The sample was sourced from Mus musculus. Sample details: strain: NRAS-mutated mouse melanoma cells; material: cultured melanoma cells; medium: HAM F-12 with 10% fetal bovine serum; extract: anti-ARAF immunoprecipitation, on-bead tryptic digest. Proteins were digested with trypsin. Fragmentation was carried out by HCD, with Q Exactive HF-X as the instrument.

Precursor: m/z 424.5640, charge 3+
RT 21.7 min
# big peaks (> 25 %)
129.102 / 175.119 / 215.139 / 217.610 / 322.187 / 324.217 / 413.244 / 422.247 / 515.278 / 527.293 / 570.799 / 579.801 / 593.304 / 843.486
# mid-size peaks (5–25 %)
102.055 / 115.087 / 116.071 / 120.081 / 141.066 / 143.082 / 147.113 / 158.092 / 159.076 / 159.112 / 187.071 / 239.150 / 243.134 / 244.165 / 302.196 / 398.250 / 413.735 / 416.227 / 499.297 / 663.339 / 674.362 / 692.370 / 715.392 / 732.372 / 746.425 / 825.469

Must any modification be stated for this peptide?
No modifications to list.

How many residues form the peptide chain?
Residue count: 11.

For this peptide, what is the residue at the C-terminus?
The residue is lysine (K).

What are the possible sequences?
{"LEGEPSMRKPK": "confident, 99%"}

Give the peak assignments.
147.113 (y1 +K); 244.165 (y2 +P); 843.486 (y7); 422.247 (y7^2); 515.278 (y9^2 +GE); 579.801 (y10^2 +E); 243.134 (b2 +LE); 129.102 (y1-18); 825.469 (y7-18); 413.244 (y7-18^2); 413.735 (y7-17^2); 570.799 (y10-18^2); 215.139 (a2); 159.076 (internal-EG-28); 187.071 (internal-EG); 102.055 (Imm-E)

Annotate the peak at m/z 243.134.
The m/z 243.134 peak is b2, meaning the first 2 residues (LE), charge 1+.